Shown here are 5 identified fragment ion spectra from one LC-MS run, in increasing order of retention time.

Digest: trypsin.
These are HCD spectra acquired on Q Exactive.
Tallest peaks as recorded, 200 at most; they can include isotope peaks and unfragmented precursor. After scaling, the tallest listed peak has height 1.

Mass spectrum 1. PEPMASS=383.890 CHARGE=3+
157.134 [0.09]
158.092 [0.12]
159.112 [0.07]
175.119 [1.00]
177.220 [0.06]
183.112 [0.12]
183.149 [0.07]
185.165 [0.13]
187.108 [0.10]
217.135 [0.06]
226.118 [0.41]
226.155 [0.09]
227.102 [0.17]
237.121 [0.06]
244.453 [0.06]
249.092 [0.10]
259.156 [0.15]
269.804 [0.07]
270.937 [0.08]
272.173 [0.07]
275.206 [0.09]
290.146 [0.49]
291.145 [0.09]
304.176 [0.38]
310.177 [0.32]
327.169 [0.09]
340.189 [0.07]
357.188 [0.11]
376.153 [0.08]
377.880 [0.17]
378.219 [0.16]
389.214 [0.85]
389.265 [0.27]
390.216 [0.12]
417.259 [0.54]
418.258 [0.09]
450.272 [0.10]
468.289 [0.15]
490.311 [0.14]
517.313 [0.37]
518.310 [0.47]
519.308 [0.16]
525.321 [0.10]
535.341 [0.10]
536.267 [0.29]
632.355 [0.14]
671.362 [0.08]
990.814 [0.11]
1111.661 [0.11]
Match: RFLTNKVDR via the M+1 peak
Assignment confidence: secure
Modified residues: none | Molecular formula: C50H85N17O14
Fragment matches:
mz,ion
158.092,y1-NH3+
175.119,y1+
259.156,y4++
290.146,y2+
304.176,b2+
377.880,p-NH3+++
378.219,p-NH3+++ 13C
389.214,y3+
389.265,a3+
390.216,y3+ 13C
417.259,b3+
418.258,b3+ 13C
490.311,a4+
517.313,y4+
518.310,b4+
519.308,b4+ 13C
632.355,b5+

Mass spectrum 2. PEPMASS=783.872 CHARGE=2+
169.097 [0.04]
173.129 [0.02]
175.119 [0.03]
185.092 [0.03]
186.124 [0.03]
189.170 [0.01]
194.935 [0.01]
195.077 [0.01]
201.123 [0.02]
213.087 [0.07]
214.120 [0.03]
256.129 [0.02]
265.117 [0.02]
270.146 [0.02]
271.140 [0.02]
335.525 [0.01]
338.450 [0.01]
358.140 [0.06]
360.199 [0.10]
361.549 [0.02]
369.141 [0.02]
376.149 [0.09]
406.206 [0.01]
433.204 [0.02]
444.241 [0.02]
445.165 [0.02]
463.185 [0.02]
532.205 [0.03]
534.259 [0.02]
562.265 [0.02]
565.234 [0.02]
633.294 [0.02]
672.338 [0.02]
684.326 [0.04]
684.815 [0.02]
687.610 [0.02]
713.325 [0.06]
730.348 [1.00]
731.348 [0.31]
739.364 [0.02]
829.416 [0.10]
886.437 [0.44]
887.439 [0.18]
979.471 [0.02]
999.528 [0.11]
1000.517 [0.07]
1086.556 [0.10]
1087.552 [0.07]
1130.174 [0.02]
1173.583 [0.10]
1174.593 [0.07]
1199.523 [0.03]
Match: ETYSSLGVPAN[Deamidated]SNAR
Assignment confidence: probable
Modified residues: deamidation on N11 | Molecular formula: C65H103N19O26
Fragment matches:
mz,ion
169.097,internal PA
173.129,internal SL-CO
175.119,y1+
201.123,internal SL
213.087,b2-H2O+
265.117,internal TY
360.199,y3+
376.149,b3-H2O+
406.206,y8-H2O++
463.185,b4-H2O+
562.265,y5+
633.294,y6+
713.325,y7-NH3+
730.348,y7+
731.348,y7+ 13C
829.416,y8+
886.437,y9+
887.439,y9+ 13C
999.528,y10+
1086.556,y11+
1087.552,y11+ 13C
1173.583,y12+
1174.593,y12+ 13C

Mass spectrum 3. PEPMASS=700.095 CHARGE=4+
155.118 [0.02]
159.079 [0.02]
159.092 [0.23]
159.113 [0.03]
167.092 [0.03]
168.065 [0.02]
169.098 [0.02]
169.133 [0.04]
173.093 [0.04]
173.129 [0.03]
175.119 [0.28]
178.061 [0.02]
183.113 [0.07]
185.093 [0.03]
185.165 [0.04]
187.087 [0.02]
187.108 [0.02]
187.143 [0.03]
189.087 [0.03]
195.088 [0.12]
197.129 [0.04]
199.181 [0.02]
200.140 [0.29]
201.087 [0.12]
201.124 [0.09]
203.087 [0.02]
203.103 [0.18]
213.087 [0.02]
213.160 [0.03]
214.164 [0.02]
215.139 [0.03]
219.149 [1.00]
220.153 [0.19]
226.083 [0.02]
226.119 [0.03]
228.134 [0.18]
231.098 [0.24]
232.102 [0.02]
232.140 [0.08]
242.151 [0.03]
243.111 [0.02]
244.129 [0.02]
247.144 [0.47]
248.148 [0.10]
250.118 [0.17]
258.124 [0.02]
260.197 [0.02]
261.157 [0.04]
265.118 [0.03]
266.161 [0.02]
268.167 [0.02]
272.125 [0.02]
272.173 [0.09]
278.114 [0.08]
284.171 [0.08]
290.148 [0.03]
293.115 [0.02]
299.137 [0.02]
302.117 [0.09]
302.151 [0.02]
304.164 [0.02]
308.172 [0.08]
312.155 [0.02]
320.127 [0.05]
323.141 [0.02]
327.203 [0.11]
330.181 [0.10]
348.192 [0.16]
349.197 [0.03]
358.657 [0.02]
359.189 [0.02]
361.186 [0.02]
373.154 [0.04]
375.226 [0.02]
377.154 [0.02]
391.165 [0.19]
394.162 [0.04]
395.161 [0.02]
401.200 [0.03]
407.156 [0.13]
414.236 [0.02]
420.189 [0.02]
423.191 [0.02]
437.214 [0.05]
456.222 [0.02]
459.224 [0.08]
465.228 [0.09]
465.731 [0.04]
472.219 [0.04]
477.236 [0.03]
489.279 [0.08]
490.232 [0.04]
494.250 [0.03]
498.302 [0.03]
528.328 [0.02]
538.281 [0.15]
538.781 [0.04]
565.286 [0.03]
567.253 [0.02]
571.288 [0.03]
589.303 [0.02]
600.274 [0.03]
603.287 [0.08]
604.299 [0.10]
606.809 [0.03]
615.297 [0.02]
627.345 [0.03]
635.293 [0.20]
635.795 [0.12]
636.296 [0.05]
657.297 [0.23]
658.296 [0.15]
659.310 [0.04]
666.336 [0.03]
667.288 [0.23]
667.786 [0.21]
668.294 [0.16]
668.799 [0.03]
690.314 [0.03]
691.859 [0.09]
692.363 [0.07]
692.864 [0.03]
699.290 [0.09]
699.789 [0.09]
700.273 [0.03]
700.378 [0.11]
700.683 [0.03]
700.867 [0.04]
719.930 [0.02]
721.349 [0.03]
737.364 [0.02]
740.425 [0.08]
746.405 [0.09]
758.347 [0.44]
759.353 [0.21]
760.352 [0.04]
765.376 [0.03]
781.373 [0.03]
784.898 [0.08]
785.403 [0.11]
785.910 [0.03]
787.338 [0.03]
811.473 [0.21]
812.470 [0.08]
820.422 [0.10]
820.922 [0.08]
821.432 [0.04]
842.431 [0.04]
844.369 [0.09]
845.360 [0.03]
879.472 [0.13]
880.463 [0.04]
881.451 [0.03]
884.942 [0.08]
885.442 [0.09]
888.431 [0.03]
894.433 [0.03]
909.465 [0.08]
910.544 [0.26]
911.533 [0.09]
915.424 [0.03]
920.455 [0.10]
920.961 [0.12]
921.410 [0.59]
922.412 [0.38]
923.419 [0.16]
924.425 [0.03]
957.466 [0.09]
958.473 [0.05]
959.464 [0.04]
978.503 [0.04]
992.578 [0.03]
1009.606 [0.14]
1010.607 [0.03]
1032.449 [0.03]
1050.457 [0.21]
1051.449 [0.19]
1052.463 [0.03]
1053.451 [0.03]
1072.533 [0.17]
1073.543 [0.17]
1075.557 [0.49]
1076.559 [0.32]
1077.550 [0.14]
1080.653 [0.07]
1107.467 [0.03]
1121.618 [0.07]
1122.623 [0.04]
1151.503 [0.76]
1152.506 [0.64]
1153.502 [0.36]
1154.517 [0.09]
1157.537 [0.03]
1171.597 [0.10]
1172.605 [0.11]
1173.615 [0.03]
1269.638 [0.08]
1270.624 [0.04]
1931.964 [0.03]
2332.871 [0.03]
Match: AGPM[Oxidation]NKGDGIAEAWLGHPVFQDKEGR via the M+1 peak
Assignment confidence: secure
Modified residues: oxidation on M4 | Molecular formula: C122H186N36O38S
Fragment matches:
mz,ion
159.092,immonium W
175.119,y1+
226.119,b3+
232.140,y2+
359.189,y9+++
361.186,y3+
373.154,b4+
489.279,y4+
538.281,y9++
538.781,y9++ 13C
604.299,y5+
606.809,y10++
615.297,b6+
691.859,y12++
692.363,y12++ 13C
692.864,y12++ 13C2
784.898,y13++
785.403,y13++ 13C
785.910,y13++ 13C2
787.338,b8+
820.422,y14++
820.922,y14++ 13C
844.369,b9+
884.942,y15++
885.442,y15++ 13C
920.455,y16++
920.961,y16++ 13C
959.464,b19++
978.503,y8+
1075.557,y9+
1076.559,y9+ 13C
1157.537,b12+
1269.638,y11+

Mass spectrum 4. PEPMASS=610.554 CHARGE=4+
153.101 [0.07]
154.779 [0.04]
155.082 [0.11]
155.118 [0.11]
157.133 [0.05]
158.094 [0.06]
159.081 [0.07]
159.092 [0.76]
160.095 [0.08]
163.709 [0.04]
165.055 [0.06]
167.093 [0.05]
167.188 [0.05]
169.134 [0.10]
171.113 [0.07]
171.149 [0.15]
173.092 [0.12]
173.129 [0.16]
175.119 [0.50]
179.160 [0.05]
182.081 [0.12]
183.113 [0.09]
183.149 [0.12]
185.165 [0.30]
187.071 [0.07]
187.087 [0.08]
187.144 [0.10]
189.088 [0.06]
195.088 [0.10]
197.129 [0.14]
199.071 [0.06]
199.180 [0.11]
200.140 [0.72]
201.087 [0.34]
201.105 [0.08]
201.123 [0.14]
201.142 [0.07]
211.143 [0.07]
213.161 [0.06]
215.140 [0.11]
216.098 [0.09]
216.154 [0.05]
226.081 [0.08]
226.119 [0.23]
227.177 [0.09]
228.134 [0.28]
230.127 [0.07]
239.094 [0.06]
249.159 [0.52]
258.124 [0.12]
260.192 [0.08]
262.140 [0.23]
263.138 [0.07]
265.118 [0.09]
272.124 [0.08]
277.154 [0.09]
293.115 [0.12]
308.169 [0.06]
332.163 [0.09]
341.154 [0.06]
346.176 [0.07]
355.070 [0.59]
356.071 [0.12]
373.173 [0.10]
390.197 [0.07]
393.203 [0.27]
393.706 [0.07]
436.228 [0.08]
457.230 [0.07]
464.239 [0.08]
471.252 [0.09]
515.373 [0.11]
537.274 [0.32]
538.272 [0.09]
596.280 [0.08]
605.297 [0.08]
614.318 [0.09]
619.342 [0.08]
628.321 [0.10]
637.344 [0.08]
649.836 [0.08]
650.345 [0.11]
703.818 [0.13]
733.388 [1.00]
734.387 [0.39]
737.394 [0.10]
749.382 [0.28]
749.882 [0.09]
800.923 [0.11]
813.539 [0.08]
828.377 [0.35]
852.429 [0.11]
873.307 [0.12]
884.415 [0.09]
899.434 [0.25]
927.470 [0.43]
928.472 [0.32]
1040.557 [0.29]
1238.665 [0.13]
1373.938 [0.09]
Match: AGPMNKGDGIAEAWLGHPVFQDK via the M+1 peak
Assignment confidence: probable
Modified residues: none | Molecular formula: C109H164N30O32S
Fragment matches:
mz,ion
159.092,immonium W
160.095,immonium W 13C
187.087,y3-NH3++
226.119,b3+
262.140,y2+
272.124,internal AEA
373.173,y3-NH3+
390.197,y3+
464.239,y8++
537.274,y4+
733.388,y6+
734.387,y6+ 13C
749.382,y13++
749.882,y13++ 13C
828.377,b9+
852.429,y7-H2O+
927.470,y8+
928.472,y8+ 13C
1040.557,y9+

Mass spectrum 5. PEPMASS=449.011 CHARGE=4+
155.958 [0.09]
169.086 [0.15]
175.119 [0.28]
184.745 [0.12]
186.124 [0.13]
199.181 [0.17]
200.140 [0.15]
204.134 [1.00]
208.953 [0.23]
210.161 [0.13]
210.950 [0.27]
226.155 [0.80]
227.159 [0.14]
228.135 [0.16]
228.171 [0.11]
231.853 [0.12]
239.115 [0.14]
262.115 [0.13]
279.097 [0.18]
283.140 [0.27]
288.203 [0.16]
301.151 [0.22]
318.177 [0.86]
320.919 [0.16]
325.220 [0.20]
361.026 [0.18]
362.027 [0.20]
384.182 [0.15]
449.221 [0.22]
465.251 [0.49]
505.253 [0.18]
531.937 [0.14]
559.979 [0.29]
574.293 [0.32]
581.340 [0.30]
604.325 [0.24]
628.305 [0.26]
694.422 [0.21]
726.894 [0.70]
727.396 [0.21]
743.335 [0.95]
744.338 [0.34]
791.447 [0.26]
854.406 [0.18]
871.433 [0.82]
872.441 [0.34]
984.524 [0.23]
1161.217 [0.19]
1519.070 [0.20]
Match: IPKVQQLLKDYFNGK via the M+2 peak
Assignment confidence: secure
Modified residues: none | Molecular formula: C84H135N21O22
Fragment matches:
mz,ion
186.124,y2-H2O+
200.140,internal VQ-CO
204.134,y2+
226.155,internal PK
227.159,internal PK 13C
228.135,internal VQ
228.171,internal KV
279.097,internal DY
301.151,y3-NH3+
318.177,y3+
325.220,internal PKV
465.251,y4+
559.979,y14+++
581.340,internal PKVQQ
604.325,y10-H2O++
628.305,y5+
694.422,b6+
726.894,y12++
727.396,y12++ 13C
743.335,y6+
744.338,y6+ 13C
854.406,y7-NH3+
871.433,y7+
872.441,y7+ 13C
984.524,y8+